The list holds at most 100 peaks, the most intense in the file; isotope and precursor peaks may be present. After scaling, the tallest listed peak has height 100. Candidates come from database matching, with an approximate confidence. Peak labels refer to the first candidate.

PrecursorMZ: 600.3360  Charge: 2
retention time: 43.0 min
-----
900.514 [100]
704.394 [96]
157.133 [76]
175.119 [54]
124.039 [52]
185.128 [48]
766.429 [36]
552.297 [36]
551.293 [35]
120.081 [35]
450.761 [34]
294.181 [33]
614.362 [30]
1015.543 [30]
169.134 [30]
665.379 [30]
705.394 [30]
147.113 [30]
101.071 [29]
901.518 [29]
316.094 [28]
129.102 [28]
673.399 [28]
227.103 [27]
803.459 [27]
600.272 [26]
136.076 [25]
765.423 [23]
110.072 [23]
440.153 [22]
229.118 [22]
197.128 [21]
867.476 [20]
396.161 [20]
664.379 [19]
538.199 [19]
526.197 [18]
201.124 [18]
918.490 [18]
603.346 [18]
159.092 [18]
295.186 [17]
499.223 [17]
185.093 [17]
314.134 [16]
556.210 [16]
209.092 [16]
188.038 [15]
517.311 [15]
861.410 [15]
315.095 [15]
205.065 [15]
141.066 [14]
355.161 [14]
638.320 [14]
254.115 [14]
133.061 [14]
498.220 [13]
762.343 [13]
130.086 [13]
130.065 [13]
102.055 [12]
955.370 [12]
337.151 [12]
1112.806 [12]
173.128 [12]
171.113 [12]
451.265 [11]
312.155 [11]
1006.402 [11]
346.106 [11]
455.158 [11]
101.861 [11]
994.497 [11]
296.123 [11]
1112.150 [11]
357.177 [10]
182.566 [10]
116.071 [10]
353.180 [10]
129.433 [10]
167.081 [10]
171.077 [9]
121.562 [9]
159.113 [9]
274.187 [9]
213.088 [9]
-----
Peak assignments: 175.119 = y1 +R, 274.187 = y2 +V, 603.346 = y5 +SEL, 704.394 = y6 +T, 803.459 = y7 +V, 900.514 = y8 +P, 450.761 = y8^2+, 1015.543 = y9 +D, 185.128 = b2 +AL, 157.133 = a2, 312.155 = int(DPV), 102.055 = imm(E), 451.265 = y8^2+ 13C, 705.394 = y6 13C, 901.518 = y8 13C
Sequences that fit:
1. ALDPVTSELVR	0.99
Modifications: none; Theoretical neutral mass: 1198.6558 Da; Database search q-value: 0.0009; Protein: Uncharacterized protein Rv2313c (Rv2313c, P9WLB7); Residues the ladder does not order: A1-L2, S7-L9

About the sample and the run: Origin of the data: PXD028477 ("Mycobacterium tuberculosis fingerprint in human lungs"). Species listed for the study: Homo sapiens and Mycobacterium tuberculosis H37Rv. Sample conditions: material: exhaled breath condensate; extract: total protein, trypsin digest. The proteins had been digested by trypsin. Source instrument: Q Exactive HF-X.